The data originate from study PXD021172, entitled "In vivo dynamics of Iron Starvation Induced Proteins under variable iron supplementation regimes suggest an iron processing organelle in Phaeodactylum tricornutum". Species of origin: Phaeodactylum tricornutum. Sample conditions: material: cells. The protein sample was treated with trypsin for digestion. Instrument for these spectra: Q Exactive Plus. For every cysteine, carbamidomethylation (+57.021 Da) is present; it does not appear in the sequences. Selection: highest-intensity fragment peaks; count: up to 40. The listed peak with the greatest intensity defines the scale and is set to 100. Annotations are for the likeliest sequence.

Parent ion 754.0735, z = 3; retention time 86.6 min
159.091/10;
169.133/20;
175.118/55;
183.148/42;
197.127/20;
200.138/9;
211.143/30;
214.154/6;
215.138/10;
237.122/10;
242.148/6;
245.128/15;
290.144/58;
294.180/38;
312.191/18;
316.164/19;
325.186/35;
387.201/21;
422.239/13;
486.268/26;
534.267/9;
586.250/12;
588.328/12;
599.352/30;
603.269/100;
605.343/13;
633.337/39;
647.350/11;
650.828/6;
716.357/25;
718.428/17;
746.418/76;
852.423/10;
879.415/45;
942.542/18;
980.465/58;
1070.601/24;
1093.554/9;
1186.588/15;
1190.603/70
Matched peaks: 169.133 [internal PV-CO]; 175.118 [y(1)]; 183.148 [internal LP-CO]; 197.127 [internal PV]; 211.143 [internal LP]; 215.138 [internal LT]; 242.148 [internal AAV]; 245.128 [b(2)]; 290.144 [y(2)]; 294.180 [internal PLT-H2O]; 312.191 [internal PLT]; 316.164 [internal PFA]; 325.186 [internal PVQ]; 387.201 [internal PFAA]; 422.239 [internal PVQP]; 486.268 [internal PFAAV]; 534.267 [b(5)]; 586.250 [y(5)-NH3]; 599.352 [internal PFAAVL]; 603.269 [y(5)]; 605.343 [a(6)]; 633.337 [b(6)]; 650.828 [y(11)-H2O++]; 716.357 [y(6)]; 718.428 [a(7)]; 746.418 [b(7)]; 879.415 [y(7)]; 942.542 [b(9)]; 980.465 [y(8)]; 1070.601 [b(10)]; 1093.554 [y(9)]; 1190.603 [y(10)]
Candidate: FPFAAVLPVQPLTYLPTDDR [very high, 99%]
Precursor error: +2.1 ppm
Matched intensity: 92%
Bond coverage: 13 of 19
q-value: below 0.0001